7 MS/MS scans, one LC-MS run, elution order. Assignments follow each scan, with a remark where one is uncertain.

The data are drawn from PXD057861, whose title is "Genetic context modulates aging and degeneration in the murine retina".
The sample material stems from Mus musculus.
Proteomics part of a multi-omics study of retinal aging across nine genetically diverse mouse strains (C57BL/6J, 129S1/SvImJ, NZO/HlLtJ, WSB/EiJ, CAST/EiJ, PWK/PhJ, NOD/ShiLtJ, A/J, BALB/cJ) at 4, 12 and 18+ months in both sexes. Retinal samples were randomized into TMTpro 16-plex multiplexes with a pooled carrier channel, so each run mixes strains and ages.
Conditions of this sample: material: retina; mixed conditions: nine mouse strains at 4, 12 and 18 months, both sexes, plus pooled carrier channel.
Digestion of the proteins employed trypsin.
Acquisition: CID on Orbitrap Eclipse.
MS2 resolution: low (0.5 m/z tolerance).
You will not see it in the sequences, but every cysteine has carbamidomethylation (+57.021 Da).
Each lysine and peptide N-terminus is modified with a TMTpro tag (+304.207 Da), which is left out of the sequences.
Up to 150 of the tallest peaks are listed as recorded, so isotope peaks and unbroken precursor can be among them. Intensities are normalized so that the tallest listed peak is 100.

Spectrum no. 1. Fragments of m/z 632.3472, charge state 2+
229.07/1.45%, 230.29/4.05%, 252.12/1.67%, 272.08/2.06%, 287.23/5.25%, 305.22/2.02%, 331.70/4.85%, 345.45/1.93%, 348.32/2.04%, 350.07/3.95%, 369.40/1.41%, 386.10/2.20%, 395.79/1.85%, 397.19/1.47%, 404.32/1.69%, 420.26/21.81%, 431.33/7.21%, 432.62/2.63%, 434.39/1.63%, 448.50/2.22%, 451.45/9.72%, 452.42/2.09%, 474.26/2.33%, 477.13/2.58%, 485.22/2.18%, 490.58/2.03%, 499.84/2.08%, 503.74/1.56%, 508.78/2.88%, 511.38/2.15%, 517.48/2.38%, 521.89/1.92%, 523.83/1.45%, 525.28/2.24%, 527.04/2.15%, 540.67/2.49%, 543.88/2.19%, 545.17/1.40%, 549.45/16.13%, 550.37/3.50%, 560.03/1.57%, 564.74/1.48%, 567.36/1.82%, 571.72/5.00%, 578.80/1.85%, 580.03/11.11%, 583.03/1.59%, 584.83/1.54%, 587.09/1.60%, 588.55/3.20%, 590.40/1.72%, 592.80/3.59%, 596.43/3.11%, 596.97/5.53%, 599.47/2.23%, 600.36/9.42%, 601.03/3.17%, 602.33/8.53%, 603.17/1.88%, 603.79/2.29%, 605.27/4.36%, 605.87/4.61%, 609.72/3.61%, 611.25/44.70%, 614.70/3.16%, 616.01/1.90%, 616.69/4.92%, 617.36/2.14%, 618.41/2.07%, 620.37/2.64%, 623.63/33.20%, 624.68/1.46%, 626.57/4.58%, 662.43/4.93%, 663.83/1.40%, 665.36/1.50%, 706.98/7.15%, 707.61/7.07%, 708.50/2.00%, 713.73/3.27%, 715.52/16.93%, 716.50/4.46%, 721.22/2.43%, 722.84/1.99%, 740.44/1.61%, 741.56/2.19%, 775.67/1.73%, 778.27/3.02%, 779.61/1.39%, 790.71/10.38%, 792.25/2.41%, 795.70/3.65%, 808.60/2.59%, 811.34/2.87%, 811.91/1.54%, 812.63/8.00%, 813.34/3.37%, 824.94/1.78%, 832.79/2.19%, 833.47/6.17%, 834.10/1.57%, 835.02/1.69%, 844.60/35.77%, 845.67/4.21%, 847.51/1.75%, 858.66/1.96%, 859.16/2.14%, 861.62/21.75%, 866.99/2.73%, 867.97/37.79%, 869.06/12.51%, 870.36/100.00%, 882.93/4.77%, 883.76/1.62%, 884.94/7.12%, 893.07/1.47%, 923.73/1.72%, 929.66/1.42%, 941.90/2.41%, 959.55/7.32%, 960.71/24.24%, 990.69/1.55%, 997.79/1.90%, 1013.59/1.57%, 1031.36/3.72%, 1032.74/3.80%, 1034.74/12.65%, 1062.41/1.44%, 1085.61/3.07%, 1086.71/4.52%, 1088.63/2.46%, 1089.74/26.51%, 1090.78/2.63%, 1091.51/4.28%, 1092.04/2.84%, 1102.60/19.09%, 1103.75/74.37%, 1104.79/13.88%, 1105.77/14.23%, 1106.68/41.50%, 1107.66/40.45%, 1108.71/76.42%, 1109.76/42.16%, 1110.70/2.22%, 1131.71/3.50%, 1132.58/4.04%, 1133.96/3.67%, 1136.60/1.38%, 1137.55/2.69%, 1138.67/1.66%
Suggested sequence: DEIQAVER
Reliability: 90%
Alternatives: none
Ion assignments: b1 (420.26), b2 (549.45), b2 M+1 (550.37), y5 (602.33), y5 M+1 (603.17), parent-H2O(2+) (623.63), b3 (662.43), y6 (715.52), y6 M+1 (716.50), b4 (790.71), y7 (844.60), y7 M+1 (845.67), b5 (861.62), b6 (960.71), b7 (1089.74), b7 M+1 (1090.78)

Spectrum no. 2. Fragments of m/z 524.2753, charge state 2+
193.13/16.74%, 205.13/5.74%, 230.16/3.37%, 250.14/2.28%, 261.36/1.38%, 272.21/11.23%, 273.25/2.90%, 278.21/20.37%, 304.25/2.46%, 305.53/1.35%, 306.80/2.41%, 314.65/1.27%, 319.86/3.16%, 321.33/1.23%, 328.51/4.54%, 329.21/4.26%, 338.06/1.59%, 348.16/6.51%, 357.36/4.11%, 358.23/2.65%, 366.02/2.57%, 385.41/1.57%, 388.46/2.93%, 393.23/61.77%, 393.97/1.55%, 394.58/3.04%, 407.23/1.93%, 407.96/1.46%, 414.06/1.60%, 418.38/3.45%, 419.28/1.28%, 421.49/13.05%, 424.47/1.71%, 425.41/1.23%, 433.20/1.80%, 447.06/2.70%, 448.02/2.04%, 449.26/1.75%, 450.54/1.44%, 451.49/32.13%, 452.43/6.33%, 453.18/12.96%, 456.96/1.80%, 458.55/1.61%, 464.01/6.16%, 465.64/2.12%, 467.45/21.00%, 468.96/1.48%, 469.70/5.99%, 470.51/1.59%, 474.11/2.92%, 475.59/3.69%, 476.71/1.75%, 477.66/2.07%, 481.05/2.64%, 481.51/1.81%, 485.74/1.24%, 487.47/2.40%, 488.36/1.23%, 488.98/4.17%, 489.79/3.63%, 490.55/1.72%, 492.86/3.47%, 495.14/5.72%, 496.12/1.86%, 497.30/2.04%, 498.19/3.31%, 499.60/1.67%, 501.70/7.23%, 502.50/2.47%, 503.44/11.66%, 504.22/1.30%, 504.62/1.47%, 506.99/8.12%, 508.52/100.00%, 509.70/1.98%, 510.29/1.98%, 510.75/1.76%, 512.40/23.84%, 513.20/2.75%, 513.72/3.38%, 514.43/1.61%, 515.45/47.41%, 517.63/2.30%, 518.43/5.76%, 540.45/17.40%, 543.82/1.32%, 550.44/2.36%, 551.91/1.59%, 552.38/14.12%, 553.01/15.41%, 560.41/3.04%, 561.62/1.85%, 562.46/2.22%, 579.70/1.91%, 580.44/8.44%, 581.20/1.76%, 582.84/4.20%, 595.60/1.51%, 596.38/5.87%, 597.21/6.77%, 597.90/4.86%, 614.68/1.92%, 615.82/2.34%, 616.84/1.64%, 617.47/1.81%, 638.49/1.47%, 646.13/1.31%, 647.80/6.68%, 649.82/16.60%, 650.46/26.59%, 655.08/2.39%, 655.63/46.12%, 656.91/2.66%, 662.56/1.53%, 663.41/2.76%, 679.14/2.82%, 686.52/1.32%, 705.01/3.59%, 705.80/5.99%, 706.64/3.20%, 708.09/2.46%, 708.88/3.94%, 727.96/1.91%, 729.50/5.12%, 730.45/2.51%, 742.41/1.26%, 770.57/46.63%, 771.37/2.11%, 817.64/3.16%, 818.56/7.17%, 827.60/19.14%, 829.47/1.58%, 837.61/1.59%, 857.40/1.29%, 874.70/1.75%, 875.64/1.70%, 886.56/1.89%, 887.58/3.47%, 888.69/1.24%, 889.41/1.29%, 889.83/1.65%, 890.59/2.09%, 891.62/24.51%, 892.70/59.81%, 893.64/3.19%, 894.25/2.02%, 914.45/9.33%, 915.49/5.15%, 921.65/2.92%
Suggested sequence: unknown

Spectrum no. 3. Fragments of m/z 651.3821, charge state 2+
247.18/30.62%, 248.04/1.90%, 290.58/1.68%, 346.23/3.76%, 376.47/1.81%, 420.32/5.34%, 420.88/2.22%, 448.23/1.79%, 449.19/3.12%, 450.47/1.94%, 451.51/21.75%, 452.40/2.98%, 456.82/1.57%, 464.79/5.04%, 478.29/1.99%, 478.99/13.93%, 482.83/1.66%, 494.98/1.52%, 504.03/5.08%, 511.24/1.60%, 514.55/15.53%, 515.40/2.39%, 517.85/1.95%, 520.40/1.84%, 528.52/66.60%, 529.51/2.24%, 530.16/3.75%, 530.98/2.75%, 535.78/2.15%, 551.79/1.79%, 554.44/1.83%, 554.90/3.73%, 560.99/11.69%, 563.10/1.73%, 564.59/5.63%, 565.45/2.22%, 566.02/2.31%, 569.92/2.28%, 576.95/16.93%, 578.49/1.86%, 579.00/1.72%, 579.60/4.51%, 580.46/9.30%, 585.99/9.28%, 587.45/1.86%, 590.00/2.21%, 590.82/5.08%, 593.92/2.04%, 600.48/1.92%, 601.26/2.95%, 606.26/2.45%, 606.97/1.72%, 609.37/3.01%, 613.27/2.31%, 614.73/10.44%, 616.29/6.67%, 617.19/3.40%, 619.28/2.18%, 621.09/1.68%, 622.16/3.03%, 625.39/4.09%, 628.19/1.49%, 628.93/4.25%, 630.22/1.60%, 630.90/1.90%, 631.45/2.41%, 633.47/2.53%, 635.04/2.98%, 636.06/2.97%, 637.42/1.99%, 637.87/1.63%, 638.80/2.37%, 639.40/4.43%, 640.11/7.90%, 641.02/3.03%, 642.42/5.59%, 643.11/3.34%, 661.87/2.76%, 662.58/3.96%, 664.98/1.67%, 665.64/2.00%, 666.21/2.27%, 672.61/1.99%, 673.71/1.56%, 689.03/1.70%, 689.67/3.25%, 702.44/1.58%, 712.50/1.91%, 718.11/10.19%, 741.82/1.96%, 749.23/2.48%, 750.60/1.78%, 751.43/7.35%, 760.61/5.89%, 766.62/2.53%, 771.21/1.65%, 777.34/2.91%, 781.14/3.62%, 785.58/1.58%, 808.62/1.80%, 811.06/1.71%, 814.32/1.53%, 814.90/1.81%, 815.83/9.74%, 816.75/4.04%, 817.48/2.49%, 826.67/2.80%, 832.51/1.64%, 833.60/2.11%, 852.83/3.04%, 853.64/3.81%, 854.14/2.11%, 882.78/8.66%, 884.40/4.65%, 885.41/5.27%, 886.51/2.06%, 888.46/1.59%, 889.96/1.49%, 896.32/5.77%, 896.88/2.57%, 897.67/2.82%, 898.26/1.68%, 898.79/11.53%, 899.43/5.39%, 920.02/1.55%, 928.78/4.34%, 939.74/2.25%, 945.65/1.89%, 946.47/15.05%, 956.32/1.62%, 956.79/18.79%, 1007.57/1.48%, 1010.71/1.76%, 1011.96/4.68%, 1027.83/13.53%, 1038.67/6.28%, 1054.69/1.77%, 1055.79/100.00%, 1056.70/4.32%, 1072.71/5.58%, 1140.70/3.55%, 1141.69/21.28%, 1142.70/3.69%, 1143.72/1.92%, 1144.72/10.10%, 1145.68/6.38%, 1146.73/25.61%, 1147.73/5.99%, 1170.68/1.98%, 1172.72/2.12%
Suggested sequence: no peptide assigned

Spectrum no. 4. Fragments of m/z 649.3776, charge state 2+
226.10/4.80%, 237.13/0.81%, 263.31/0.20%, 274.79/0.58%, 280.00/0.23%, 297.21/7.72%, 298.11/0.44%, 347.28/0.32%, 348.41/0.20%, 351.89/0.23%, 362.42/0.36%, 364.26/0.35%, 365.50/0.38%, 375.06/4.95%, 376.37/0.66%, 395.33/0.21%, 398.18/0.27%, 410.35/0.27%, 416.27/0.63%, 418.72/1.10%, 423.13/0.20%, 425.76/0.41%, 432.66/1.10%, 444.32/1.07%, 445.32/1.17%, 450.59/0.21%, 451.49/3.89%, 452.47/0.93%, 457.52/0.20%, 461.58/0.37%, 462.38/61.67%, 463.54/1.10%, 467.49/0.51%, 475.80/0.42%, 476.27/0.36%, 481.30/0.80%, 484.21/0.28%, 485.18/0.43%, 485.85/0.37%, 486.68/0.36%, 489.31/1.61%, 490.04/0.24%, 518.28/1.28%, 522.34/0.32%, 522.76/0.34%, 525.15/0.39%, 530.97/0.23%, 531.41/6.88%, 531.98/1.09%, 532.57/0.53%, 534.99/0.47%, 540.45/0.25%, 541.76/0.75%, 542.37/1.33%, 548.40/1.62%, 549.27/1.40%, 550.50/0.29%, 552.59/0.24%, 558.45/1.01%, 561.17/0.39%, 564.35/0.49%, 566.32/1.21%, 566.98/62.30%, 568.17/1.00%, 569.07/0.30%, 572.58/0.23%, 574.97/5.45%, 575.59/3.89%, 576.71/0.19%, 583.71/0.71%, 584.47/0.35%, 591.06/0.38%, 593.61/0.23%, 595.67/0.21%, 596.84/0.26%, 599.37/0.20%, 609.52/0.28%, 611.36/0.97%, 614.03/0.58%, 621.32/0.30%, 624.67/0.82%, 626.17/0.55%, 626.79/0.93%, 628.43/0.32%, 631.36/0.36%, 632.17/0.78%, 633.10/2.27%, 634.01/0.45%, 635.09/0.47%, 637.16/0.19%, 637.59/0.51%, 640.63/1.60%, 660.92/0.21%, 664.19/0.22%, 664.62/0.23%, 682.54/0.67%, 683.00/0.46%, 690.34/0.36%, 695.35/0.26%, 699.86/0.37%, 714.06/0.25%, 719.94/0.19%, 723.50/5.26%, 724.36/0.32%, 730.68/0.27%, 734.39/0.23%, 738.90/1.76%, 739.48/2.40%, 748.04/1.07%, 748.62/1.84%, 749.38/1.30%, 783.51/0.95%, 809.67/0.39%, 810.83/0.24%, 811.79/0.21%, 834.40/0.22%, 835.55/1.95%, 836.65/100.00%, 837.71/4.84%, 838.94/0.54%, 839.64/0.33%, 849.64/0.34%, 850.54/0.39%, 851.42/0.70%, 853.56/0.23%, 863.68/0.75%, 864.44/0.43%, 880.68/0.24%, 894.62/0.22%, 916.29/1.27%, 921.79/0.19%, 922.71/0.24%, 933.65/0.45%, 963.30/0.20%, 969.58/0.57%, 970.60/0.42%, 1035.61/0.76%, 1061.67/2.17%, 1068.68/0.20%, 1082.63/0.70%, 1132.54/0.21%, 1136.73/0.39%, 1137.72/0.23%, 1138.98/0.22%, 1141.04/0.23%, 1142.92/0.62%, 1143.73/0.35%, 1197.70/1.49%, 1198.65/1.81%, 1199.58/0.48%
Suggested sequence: unassigned

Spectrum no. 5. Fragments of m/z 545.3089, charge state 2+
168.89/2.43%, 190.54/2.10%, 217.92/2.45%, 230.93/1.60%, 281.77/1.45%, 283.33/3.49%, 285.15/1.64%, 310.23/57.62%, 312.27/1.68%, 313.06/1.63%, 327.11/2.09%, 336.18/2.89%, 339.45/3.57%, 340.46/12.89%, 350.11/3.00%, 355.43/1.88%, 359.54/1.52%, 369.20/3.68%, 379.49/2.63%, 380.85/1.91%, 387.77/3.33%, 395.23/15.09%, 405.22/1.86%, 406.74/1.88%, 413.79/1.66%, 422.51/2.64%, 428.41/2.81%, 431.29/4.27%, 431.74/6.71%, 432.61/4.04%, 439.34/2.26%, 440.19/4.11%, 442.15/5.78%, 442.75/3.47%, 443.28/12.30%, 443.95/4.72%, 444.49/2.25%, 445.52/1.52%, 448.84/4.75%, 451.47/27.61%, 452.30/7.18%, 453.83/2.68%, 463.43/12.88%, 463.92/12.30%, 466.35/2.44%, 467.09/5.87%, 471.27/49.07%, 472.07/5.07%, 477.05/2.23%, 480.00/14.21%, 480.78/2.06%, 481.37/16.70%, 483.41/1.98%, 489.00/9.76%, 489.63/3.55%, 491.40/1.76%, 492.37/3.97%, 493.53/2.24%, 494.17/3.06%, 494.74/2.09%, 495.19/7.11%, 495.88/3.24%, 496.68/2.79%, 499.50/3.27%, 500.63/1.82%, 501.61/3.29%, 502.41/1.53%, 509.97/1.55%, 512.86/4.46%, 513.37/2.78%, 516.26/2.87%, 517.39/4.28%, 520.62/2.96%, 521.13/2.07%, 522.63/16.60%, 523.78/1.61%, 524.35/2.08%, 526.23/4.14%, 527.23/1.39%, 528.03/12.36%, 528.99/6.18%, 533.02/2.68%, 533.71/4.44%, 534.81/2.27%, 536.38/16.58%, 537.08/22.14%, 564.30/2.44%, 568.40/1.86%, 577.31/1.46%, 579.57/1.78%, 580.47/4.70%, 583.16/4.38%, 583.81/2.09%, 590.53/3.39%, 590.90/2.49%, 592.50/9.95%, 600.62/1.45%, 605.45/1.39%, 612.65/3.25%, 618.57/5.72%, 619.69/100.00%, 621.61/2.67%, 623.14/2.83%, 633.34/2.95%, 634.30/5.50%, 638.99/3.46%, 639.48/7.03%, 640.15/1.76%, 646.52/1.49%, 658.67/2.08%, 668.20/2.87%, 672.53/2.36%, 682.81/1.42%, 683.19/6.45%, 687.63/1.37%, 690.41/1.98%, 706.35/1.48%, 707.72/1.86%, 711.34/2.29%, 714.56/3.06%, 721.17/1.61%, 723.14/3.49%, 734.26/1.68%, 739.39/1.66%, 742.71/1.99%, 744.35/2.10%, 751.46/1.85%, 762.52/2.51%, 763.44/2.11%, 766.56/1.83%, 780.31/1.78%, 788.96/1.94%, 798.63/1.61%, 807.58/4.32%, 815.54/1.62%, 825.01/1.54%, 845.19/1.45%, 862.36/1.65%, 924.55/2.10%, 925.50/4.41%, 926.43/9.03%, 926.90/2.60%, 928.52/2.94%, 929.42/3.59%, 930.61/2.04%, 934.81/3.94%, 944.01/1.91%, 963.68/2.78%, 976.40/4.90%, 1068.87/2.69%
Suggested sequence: not identified

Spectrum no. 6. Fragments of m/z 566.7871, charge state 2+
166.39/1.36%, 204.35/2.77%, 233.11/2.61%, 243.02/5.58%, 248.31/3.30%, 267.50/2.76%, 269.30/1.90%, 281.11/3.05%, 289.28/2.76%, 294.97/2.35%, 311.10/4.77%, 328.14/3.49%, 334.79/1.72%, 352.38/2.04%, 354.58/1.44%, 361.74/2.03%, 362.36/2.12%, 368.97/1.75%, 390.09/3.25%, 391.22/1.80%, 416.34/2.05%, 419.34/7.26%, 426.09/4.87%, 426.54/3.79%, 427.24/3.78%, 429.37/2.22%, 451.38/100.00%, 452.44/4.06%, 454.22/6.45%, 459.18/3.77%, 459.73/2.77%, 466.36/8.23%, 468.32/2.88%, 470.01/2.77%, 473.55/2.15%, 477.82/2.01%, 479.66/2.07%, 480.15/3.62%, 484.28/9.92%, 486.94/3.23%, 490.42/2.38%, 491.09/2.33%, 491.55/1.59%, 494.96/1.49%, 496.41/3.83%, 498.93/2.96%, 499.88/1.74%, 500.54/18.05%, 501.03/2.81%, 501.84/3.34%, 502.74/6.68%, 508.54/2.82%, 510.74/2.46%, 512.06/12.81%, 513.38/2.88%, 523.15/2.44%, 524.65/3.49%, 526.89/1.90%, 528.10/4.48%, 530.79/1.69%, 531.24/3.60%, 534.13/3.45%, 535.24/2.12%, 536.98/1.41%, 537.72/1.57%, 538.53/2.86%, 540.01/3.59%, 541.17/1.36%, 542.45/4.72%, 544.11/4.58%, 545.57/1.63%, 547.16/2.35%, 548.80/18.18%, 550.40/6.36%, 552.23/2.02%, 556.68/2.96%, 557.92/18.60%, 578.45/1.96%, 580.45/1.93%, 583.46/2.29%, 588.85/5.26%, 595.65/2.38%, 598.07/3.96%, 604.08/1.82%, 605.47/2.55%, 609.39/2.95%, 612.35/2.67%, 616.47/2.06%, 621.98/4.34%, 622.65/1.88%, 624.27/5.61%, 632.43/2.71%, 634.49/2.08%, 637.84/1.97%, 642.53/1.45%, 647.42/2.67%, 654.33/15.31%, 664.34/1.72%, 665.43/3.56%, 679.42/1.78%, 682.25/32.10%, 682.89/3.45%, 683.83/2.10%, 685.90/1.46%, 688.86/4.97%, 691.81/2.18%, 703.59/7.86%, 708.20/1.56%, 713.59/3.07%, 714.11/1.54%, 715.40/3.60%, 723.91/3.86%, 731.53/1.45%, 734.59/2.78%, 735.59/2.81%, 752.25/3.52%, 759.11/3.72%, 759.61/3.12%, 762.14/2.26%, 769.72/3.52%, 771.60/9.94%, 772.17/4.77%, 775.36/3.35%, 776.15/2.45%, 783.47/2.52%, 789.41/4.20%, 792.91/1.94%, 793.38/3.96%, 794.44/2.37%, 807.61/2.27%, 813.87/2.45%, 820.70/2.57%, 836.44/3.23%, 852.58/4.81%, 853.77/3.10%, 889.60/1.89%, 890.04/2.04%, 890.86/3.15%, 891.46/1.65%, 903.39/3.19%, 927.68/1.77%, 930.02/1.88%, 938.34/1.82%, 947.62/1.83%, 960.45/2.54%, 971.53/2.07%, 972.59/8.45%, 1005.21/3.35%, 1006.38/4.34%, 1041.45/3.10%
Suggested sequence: unidentified

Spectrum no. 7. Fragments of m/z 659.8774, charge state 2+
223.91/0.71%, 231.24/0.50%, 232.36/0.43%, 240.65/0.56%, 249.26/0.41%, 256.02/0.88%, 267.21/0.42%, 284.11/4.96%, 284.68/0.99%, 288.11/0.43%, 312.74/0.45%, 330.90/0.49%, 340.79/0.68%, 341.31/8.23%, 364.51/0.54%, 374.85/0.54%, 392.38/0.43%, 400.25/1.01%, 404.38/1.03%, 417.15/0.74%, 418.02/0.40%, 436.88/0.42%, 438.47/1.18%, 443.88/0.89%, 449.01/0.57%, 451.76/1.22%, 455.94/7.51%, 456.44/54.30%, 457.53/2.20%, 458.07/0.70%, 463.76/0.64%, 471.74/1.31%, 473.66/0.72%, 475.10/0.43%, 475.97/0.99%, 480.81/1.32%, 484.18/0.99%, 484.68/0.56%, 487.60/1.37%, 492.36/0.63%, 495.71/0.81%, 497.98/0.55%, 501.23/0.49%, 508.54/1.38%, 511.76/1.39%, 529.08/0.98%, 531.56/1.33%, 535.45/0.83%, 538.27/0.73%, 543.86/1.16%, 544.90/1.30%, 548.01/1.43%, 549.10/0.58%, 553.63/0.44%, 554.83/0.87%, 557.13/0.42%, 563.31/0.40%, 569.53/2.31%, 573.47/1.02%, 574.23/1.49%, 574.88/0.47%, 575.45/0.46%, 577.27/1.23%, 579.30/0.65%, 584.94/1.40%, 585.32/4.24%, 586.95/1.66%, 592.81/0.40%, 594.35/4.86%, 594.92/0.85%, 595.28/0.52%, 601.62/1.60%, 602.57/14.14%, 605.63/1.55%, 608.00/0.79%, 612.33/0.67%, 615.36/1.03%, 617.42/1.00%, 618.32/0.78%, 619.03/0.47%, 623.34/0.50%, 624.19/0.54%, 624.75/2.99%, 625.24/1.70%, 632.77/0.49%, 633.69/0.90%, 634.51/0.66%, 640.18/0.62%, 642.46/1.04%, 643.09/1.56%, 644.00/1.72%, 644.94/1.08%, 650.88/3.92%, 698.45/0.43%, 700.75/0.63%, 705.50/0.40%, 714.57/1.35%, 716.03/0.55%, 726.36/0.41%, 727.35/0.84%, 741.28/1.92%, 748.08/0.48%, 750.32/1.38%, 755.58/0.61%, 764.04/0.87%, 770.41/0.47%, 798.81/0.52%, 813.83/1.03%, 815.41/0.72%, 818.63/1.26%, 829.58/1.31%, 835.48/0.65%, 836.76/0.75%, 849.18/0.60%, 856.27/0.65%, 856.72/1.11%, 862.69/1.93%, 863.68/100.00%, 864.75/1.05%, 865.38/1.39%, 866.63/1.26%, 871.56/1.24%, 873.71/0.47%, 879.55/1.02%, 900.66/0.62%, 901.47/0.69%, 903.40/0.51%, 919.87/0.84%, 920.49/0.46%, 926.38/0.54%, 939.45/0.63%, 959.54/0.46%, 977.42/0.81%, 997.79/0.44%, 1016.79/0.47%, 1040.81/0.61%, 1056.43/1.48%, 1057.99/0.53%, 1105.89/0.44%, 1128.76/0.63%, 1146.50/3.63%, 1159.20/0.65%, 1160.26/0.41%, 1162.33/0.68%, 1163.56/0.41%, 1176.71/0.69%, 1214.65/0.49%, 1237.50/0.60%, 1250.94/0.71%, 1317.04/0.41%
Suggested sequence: VCLGEPLAR
Reliability: 30%
Alternatives: none of these, probability 70%
Ion assignments: y5-H2O(2+) (284.11), y3-H2O (341.31), y4 (456.44), y4 M+1 (457.53), y5 (585.32), parent-H2O(2+) (650.88), b5 (863.68), b5 M+1 (864.75)